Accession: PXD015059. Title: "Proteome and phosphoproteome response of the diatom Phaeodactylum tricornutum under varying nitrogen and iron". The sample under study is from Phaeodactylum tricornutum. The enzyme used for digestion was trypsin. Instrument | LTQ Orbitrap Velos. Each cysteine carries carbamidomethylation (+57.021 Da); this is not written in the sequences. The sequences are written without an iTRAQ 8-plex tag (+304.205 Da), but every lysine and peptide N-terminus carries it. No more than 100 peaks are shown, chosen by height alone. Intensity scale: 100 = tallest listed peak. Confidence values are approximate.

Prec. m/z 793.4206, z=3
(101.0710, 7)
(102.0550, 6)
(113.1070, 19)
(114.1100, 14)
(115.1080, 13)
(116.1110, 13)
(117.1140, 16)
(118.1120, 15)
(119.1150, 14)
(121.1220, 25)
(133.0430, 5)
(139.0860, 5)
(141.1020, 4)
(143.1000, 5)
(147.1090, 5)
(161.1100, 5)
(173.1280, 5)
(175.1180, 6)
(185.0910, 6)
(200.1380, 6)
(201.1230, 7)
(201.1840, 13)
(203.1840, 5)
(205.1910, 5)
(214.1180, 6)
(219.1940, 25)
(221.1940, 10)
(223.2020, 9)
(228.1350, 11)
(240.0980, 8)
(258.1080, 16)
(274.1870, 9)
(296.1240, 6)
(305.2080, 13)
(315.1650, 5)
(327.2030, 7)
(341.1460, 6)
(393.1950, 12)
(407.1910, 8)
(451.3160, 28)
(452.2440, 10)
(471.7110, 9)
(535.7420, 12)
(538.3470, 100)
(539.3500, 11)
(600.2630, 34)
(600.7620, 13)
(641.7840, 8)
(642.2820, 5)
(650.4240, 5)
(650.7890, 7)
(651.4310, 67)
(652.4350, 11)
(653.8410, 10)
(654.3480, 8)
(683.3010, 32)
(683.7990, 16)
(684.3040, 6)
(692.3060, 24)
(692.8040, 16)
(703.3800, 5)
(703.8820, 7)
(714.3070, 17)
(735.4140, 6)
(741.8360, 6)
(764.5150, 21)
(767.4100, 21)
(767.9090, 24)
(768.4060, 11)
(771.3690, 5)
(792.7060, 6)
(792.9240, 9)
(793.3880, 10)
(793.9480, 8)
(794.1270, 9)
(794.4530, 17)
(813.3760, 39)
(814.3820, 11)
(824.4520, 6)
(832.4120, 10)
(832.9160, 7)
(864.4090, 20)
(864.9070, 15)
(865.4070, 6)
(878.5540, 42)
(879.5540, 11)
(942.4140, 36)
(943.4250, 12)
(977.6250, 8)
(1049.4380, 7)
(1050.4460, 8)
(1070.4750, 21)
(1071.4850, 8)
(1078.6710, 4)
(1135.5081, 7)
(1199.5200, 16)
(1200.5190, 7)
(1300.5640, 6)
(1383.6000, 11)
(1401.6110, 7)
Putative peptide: M(+15.99)M(+15.99)DVEQETTVNLISK (99%)
Theoretical neutral mass: 2377.2330 Da
Precursor mass error: +2.9 ppm
From protein: Uncharacterized protein (Skp1_1, B7FNR9)
Neutral mass: 2377.240 Da
Residues the ladder does not order: M2-D3
Fragment annotation: 101.0710 [immonium Q], 102.0550 [immonium E], 113.1070 [reporter], 114.1100 [reporter], 115.1080 [reporter], 116.1110 [reporter], 117.1140 [reporter], 118.1120 [reporter], 119.1150 [reporter], 121.1220 [reporter], 173.1280 [internal-TV-CO], 200.1380 [internal-NL-CO], 201.1230 [internal-TV], 214.1180 [internal-VN], 228.1350 [internal-NL], 240.0980 [internal-EQ-H2O], 258.1080 [internal-EQ], 315.1650 [internal-TVN], 327.2030 [internal-VNL], 451.3160 [y1], 452.2440 [b1], 538.3470 [y2], 539.3500 [y2 M+1], 651.4310 [y3], 652.4350 [y3 M+1], 714.3070 [b3], 764.5150 [y4], 813.3760 [b4], 814.3820 [b4 M+1], 824.4520 [y12-NH3²⁺], 878.5540 [y5], 879.5540 [y5 M+1], 942.4140 [b5], 943.4250 [b5 M+1], 977.6250 [y6], 1070.4750 [b6], 1071.4850 [b6 M+1], 1078.6710 [y7], 1199.5200 [b7], 1200.5190 [b7 M+1], 1300.5640 [b8], 1383.6000 [b9-H2O], 1401.6110 [b9]